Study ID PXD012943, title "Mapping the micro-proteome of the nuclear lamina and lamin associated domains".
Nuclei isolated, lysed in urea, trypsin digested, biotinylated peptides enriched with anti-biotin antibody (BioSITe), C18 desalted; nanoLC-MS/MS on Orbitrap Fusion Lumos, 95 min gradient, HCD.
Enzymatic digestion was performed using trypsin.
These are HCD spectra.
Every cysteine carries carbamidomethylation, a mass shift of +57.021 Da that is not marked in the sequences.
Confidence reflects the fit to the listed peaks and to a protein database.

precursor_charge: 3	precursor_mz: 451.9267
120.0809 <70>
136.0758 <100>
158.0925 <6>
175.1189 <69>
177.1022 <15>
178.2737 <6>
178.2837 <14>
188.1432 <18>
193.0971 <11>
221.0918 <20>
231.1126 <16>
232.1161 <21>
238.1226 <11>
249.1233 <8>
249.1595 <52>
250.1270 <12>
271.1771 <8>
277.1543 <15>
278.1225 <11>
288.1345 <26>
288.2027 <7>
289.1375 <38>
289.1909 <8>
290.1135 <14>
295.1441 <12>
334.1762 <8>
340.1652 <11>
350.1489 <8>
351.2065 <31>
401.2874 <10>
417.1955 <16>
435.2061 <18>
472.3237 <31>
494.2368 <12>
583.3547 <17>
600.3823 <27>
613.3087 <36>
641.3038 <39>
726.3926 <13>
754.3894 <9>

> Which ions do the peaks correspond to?
175.12 y1; 288.20 y2; 401.29 y3; 472.32 y4; 600.38 y5; 494.24 b4; 641.30 b5; 754.39 b6; 158.09 y1-NH3; 271.18 y2-NH3; 583.35 y5-NH3; 613.31 a5; 726.39 a6; 120.08 Imm-F; 136.08 Imm-Y

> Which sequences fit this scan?
- SRYSFIQALIR	99%

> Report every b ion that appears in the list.
b4, b5 and b6.

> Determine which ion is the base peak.
You are looking at Imm-Y at m/z 136.0758, which corresponds to the immonium ion of tyrosine.

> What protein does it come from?
MKIAA0225 protein (Nup205, Q6ZQG1), residues 2046 to 2056.

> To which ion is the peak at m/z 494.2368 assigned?
The signal at m/z 494.2368 corresponds to b4, namely the first 4 residues (SRYS), charge 1+.